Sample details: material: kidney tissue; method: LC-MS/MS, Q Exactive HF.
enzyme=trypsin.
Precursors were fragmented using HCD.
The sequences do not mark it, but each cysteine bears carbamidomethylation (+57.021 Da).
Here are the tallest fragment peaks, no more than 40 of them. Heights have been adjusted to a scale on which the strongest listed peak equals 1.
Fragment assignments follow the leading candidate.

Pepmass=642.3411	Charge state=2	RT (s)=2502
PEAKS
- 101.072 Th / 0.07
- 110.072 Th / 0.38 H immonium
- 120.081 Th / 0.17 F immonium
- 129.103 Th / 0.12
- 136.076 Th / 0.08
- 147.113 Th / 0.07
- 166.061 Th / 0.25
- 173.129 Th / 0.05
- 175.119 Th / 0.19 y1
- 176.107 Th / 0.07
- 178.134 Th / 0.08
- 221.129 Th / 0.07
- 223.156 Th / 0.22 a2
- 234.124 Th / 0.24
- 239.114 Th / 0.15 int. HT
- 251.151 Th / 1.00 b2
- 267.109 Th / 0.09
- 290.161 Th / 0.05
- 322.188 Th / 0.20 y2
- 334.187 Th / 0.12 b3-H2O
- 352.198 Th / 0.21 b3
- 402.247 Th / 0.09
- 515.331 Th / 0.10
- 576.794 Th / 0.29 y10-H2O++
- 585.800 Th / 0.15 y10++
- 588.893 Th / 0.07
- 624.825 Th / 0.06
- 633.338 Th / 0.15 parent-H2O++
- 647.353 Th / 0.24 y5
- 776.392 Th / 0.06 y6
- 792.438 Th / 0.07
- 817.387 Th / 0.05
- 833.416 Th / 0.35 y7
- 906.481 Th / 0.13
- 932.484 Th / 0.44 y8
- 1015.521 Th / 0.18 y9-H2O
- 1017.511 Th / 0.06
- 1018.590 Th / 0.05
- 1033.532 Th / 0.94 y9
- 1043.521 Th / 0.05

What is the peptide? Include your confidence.
LHTVGEPVEFR
Probability: 99%

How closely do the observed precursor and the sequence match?
Error in ppm: +0.5 (calculated m/z 642.3408).

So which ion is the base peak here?
m/z 251.151 = b2; the first 2 residues (LH), charge 1+.

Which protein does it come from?
Immunoglobulin superfamily member 3 (IGSF3, O75054), residues 291 to 301.